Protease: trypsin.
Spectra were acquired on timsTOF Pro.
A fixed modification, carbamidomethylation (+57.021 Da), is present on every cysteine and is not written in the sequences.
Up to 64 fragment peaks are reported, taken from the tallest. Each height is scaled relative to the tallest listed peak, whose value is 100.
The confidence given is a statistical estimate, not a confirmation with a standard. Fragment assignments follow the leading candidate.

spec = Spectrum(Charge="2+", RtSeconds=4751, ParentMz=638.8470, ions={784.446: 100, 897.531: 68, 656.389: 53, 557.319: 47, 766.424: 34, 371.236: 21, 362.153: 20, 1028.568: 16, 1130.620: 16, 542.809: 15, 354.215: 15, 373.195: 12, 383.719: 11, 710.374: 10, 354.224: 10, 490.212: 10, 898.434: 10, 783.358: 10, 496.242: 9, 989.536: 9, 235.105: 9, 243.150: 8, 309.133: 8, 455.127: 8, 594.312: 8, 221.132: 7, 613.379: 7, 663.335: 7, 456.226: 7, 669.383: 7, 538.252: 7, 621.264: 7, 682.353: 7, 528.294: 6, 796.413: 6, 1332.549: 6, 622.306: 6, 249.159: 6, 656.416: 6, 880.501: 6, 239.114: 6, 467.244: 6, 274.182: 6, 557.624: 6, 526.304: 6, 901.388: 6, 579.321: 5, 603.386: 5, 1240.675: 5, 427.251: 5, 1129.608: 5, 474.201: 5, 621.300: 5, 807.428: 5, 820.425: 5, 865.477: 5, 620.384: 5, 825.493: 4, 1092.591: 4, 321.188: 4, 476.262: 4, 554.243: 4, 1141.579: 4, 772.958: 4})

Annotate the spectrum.
274.182 y2, 371.236 y3, 557.319 y4, 656.389 y5, 784.446 y6, 897.531 y7, 1028.568 y8, 1129.608 y9, 621.300 b5, 354.215 y3-NH3, 880.501 y7-NH3, 362.153 b3-H2O, 221.132 a2

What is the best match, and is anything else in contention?
1. FTMIQVWPVR, very strong